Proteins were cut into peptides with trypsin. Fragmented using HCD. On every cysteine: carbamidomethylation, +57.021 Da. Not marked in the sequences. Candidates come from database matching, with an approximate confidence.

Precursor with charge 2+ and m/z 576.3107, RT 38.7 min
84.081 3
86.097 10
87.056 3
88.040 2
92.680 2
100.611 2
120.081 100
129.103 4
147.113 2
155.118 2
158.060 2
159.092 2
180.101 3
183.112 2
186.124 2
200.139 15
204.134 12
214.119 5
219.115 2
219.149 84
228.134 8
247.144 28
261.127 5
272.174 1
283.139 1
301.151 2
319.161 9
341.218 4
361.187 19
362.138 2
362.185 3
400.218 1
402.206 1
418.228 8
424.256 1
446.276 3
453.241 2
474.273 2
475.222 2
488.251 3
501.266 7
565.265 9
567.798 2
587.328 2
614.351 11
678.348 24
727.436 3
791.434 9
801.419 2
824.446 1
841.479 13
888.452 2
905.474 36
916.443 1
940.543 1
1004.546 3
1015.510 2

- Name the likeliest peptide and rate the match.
  FVNILM[Oxidation]VDGK [0.99]

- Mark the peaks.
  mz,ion
84.081,immonium K-NH3
86.097,immonium L/I
87.056,immonium N
88.040,immonium D
120.081,immonium F
129.103,y1-H2O
147.113,y1
186.124,y2-H2O
200.139,internal-NI-CO
204.134,y2
214.119,internal-VN
219.149,a2
228.134,internal-NI
247.144,b2
261.127,internal-LM[Oxidation]
283.139,y5++
301.151,y3-H2O
319.161,y3
341.218,internal-NIL
361.187,b3
362.138,internal-M[Oxidation]VD
400.218,y4-H2O
418.228,y4
446.276,a4
453.241,y8++
474.273,b4
475.222,internal-LM[Oxidation]VD
488.251,internal-NILM[Oxidation]
501.266,y5-CH4SO
565.265,y5
567.798,parent-NH3++
614.351,y6-CH4SO
678.348,y6
727.436,y7-CH4SO
791.434,y7
841.479,y8-CH4SO
888.452,y8-NH3
905.474,y8
940.543,y9-CH4SO
1004.546,y9

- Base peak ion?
  m/z 120.081 corresponds to immonium F, i.e. the immonium ion of phenylalanine.